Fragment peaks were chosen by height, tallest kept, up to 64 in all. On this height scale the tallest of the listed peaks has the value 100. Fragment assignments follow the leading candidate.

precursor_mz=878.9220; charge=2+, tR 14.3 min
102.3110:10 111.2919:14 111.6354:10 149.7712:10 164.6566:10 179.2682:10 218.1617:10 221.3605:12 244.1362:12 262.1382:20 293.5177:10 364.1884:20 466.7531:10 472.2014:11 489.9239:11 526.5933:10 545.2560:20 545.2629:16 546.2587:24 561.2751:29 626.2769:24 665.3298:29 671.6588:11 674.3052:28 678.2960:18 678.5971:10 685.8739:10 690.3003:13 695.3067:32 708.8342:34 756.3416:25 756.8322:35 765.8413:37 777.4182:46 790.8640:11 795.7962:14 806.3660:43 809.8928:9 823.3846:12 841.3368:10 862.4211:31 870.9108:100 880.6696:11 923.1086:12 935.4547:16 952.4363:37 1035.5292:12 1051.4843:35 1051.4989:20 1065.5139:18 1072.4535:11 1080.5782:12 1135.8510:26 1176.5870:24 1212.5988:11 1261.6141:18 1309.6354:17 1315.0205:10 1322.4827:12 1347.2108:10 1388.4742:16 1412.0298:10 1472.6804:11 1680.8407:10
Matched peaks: 262.1382 -> y2 +DK, 695.3067 -> y6, 823.3846 -> y7 +K, 952.4363 -> y8 +E, 1065.5139 -> y9 +L, 1212.5988 -> y10 +F, 545.2560 -> b5, 1176.5870 -> b10, 806.3660 -> y7-NH3, 1309.6354 -> y11-H2O, 756.3416 -> y13-H2O^2+, 756.8322 -> y13-NH3^2+, 674.3052 -> b6-H2O
Best match: VKDSDFLEKNMSTDK
Match confidence: 0.98
Modified residues: none | Molecular formula: C74H121N19O28S | Intensity explained: 27% | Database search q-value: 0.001 | Source protein: Acyl-coenzyme A diphosphatase NUDT19 (Nudt19, P11930) | Protein positions: 292-306 | Species: Mus musculus | Neutral mass: 1755.829 Da

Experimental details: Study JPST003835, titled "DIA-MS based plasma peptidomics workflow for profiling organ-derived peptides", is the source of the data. Sample from Mus musculus. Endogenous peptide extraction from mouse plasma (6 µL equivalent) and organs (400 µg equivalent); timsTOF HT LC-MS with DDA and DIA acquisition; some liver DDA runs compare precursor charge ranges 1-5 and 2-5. Digestion enzyme: none used. Spectra were acquired on timsTOF HT.